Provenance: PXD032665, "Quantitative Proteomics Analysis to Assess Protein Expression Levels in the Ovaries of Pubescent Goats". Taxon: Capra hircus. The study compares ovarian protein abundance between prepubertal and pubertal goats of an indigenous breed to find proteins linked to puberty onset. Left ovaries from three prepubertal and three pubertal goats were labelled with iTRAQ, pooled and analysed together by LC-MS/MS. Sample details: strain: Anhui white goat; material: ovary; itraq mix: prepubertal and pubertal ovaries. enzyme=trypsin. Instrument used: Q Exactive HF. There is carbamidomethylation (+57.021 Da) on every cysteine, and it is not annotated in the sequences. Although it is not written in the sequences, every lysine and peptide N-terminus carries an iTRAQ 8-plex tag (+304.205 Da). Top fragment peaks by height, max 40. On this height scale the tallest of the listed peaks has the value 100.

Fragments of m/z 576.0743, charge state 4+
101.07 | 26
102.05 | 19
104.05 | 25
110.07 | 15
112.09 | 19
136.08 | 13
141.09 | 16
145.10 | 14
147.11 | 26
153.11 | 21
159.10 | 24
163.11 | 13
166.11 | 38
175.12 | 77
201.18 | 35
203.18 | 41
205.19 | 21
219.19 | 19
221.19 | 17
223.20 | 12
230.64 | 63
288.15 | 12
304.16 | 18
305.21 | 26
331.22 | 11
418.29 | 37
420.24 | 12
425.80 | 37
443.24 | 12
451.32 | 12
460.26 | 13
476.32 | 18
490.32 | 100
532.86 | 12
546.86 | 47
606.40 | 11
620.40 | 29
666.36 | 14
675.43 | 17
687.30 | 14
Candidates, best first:
1. LKEIFMQVEDERR - 99%
PTMs: only the fixed ones | Elemental formula: C87[13C]14H169N27[15N]2O29S | Theoretical neutral mass: 2300.2772 Da | Share of listed intensity explained: 59% | Backbone bonds with an ion: 9 of 12 | Residues whose order the peaks leave open: M6-E9
Peak labels: {"101.07": "immonium Q", "102.05": "immonium E", "104.05": "immonium M", "112.09": "immonium R-NH3", "166.11": "y2++", "175.12": "y1+", "230.64": "y3++", "288.15": "y4++", "331.22": "y2+", "418.29": "b1+", "425.80": "b2++", "443.24": "y3-NH3+", "460.26": "y3+", "490.32": "b3++", "546.86": "b4++", "620.40": "b5++", "675.43": "KEI internal", "687.30": "y5-NH3+"}